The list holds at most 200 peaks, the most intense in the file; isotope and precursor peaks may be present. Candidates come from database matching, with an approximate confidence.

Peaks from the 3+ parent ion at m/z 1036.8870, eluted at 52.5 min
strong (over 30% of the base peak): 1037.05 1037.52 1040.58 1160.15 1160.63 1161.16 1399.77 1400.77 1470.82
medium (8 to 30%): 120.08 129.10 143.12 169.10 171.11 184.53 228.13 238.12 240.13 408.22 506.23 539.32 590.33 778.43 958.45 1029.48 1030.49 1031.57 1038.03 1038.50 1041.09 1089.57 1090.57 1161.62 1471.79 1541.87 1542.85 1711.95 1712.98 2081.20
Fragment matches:
mz,ion
1399.77,y13
1160.15,y24^2
1400.77,y13+i
1470.82,y14
1040.58,y21^2
1041.09,y21^2+i
1029.48,b12
240.13,PAA internal
1031.57,y9
1541.87,y15
1030.49,b12+i
129.10,y1-18
1711.95,y17
171.11,b2
539.32,PASLGL internal
958.45,b11
143.12,a2
169.10,PA internal
228.13,b3
Proposed peptides:
- VAGSSTSAEPAAPASLGLAAGPTILETVKENAK - fairly confident, 90%
Elemental formula: C134H226N36O48
Precursor mass error: +1.3 ppm
Intensity explained: 47%
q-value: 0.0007
Measured neutral mass: 3107.639 Da
Order not fixed by the main ion series: V1-A2, S4-E9, P10-A11, P13-L16, G17-L18, G21-I24, L25-K33

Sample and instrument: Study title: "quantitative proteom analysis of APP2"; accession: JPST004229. This sample is of Arabidopsis thaliana origin. Digestion enzyme: trypsin. Instrument: Orbitrap Exploris 480, HCD.